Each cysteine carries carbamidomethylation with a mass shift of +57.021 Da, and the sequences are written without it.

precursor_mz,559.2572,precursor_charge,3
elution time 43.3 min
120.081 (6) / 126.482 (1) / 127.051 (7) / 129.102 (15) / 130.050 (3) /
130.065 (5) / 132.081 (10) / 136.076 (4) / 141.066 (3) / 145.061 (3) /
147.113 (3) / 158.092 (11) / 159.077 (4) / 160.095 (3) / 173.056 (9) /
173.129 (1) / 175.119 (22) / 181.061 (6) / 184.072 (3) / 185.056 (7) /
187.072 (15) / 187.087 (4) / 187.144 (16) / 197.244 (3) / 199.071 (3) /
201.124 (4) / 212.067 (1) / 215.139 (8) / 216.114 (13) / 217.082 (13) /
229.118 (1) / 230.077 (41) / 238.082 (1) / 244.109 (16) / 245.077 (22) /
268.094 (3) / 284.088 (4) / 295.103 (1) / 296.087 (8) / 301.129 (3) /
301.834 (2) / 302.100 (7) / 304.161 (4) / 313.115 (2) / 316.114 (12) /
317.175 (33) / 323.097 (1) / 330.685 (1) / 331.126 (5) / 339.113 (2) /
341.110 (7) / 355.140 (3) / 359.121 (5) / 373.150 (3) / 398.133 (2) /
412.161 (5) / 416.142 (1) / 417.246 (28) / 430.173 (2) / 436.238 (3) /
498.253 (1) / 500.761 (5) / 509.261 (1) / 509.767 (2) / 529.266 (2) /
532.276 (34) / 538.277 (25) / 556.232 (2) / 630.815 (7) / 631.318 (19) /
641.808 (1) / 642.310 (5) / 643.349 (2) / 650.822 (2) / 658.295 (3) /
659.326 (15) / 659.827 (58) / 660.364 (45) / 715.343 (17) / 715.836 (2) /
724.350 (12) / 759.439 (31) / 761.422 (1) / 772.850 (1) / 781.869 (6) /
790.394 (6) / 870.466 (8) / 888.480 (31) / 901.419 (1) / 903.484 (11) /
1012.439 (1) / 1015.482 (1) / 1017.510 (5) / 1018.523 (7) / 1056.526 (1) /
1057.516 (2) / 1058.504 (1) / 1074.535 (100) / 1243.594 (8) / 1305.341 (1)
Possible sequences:
- GGDEGWGEEVKDLER 99%
Precursor mass error: +0.7 ppm
Explained intensity: 63%
Bonds covered: 12 of 14
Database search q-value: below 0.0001
Source protein: Uncharacterized protein (SMACR_00375, A0A8S8ZR88)
Position in protein: 100-114
Stretches of unproven order: G1-D3
Peaks accounted for: 145.061 is internal GD-CO | 158.092 is y1-NH3 | 159.077 is internal EG-CO | 173.056 is internal GD | 175.119 is y1 | 187.072 is internal EG | 201.124 is internal EV-CO | 212.067 is b3-H2O | 216.114 is internal GW-CO | 217.082 is internal DE-CO | 229.118 is internal EV | 230.077 is b3 | 244.109 is internal GW | 245.077 is internal DE | 284.088 is internal GDE-H2O | 301.129 is internal GWG | 302.100 is internal GDE | 304.161 is y2 | 316.114 is internal GEE | 330.685 is y5++ | 331.126 is a4 | 341.110 is b4-H2O | 355.140 is internal EGW-H2O | 359.121 is b4 | 373.150 is internal EGW | 398.133 is b5-H2O | 416.142 is b5 | 417.246 is y3 | 430.173 is internal EGWG | 436.238 is y7-NH3++ | 509.261 is y8++ | 529.266 is y9-NH3++ | 532.276 is y4 | 630.815 is y10++ | 643.349 is y5-NH3 | 650.822 is y11-NH3++ | 659.326 is y11++ | 660.364 is y5 | 715.343 is y12-NH3++ | 759.439 is y6 | 772.850 is y13-NH3++ | 870.466 is y7-H2O | 888.480 is y7 | 1017.510 is y8 | 1056.526 is y9-H2O | 1057.516 is y9-NH3 | 1074.535 is y9 | 1243.594 is y10-NH3

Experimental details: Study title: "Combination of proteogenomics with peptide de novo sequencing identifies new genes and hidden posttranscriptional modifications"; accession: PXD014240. The sample was obtained from Sordaria macrospora. Digested with trypsin.